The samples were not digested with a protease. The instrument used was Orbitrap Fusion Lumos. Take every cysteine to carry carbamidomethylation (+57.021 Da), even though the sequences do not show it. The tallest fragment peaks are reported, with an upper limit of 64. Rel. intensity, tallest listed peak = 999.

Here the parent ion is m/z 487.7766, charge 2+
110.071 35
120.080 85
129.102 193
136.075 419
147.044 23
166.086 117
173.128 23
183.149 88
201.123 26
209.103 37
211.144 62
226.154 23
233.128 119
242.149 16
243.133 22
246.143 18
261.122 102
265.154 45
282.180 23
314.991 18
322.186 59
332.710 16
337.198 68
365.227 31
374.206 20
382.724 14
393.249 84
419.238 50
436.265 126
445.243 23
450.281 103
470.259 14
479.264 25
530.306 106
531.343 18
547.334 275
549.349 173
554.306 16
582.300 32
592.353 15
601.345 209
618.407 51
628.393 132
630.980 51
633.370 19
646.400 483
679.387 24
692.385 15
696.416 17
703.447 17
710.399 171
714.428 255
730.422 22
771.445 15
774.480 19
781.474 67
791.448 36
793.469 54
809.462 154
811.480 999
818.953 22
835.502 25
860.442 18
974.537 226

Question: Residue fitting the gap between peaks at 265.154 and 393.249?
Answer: For a gap of 128.095, the match is lysine (K), with residue mass 128.095.

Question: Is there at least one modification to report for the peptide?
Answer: No reportable modification.

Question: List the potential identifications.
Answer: YPLAHKVF (prob. 0.99)

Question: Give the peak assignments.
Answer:
y7	811.480
internal PLAHKV	646.400
immonium Y	136.075
internal PLAHK	547.334
y6	714.428
prec	974.537
y5	601.345
b6	710.399
b7	809.462
internal AHKV	436.265
a2	233.128
y1	166.086
y4	530.306
internal LAHK	450.281
b2	261.122
internal PL-CO	183.149
immonium F	120.080
y3	393.249
internal AHK	337.198
a7	781.474
internal PL	211.144
internal LAH	322.186
internal PLAH	419.238
y2	265.154
internal AH	209.103
b7-H2O	791.448
immonium H	110.071
b5	582.300
internal HKV	365.227
prec-NH3^2	479.264
b4	445.243
internal PLA	282.180
b3	374.206
a5	554.306
b6-H2O	692.385

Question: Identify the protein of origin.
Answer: Probable ATP-dependent RNA helicase DDX20 (DDX20, Q9UHI6, Homo sapiens), residues 286 to 293.

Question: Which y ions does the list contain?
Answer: y1, y2, y3, y4, y5, y6 and y7.